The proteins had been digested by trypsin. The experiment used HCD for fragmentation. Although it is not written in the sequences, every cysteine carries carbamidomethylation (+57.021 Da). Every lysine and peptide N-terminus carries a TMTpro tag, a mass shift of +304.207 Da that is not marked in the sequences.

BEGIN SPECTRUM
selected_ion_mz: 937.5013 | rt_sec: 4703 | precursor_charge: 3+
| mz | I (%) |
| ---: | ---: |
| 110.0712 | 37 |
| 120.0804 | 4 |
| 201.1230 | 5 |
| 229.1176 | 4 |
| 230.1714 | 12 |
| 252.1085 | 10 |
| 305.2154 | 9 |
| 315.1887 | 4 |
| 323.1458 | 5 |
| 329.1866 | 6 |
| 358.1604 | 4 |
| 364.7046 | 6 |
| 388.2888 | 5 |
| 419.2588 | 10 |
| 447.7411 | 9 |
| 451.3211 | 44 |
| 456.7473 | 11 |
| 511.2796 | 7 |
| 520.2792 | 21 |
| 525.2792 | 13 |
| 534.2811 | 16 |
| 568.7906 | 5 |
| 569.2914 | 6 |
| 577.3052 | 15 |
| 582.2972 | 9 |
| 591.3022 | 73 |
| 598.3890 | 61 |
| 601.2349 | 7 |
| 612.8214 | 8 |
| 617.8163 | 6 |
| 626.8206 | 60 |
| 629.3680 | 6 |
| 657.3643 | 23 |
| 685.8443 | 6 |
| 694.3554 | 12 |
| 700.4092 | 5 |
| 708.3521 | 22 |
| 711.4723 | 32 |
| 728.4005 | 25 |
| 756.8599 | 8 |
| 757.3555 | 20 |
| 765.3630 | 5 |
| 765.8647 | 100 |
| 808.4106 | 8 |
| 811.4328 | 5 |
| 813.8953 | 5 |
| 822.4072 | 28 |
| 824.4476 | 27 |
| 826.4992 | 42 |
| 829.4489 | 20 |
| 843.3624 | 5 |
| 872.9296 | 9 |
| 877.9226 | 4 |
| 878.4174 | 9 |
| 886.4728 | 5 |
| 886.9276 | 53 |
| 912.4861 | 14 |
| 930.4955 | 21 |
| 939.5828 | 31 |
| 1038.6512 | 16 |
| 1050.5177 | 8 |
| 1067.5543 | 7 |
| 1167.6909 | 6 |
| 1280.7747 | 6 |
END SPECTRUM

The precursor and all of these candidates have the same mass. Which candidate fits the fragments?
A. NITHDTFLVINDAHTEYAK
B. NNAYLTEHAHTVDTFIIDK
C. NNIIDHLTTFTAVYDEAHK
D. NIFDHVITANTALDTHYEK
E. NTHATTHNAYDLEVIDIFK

Best fit: E
Matched b and y ions: 2 for A, 3 for B, 2 for C, 2 for D and 24 for E.

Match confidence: near certain
Labelled peaks:
immonium H 110.0712
immonium F 120.0804
int(DL-CO) 201.1230
int(DL) 229.1176
int(HN) 252.1085
tag ion 305.2154
int(HNA) 323.1458
b(3)++ 329.1866
int(DLE) 358.1604
b(4)++ 364.7046
b(1) 419.2588
y(1) 451.3211
b(6)-H2O++ 456.7473
b(7)-H2O++ 525.2792
b(7)++ 534.2811
b(8)-H2O++ 582.2972
b(8)++ 591.3022
y(2) 598.3890
b(9)-H2O++ 617.8163
b(9)++ 626.8206
a(3) 629.3680
b(3) 657.3643
a(4) 700.4092
b(10)++ 708.3521
y(3) 711.4723
b(4) 728.4005
b(11)-H2O++ 756.8599
b(11)-NH3++ 757.3555
b(11)++ 765.8647
b(5)-H2O 811.4328
b(12)-NH3++ 813.8953
b(12)++ 822.4072
y(4) 826.4992
b(5) 829.4489
b(13)-H2O++ 877.9226
b(13)-NH3++ 878.4174
b(13)++ 886.9276
b(6)-H2O 912.4861
b(6) 930.4955
y(5) 939.5828
y(6) 1038.6512
b(16)++ 1050.5177
b(7) 1067.5543
y(7) 1167.6909
y(8) 1280.7747